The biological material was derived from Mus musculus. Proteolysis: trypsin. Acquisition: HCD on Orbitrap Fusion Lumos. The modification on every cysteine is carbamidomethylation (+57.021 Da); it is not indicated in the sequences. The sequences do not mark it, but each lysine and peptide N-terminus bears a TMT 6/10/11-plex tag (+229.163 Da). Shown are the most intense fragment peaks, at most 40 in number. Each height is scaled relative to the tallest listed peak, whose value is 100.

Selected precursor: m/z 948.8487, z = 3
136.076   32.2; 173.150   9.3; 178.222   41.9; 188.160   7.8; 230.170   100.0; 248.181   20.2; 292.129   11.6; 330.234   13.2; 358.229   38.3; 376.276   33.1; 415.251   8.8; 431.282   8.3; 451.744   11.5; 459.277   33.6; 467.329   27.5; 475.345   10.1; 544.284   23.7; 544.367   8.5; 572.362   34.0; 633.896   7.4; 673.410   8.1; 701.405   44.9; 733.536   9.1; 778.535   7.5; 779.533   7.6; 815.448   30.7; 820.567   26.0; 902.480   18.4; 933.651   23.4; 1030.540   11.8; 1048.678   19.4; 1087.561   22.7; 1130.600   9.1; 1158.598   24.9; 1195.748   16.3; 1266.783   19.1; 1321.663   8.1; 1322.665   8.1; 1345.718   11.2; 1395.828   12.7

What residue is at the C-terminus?
Lysine, i.e. K.

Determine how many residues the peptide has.
Residue count: 19.

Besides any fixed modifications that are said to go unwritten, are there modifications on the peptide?
No, none.

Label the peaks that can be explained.
y1 +K	376.276
y2 +K	733.536
y3 +S	820.567
y4 +I	933.651
y4²⁺	467.329
y5 +D	1048.678
y6 +F	1195.748
y7 +A	1266.783
y7²⁺	633.896
y8 +E	1395.828
b1 +Q	358.229
b2 +T	459.277
b3 +I	572.362
b4 +E	701.405
b5 +N	815.448
b6 +S	902.480
b7 +Q	1030.540
b8 +G	1087.561
b9 +A	1158.598
b10 +Y	1321.663
a1	330.234
a2	431.282
a3	544.367
a4	673.410
a9	1130.600
int YQ	292.129
immonium Y	136.076
intact tag	230.170
b10 isotope	1322.665

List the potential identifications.
#1 QTIENSQGAYQEAFDISKK: 99%

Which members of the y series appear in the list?
y1, y2, y3, y4, y5, y6, y7 and y8.

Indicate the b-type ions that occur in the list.
b1, b2, b3, b4, b5, b6, b7, b8, b9 and b10.

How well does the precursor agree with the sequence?
The calculated value is m/z 948.8497, and the resulting error is -1.1 ppm.

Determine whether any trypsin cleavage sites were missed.
The peptide has 1, after K18.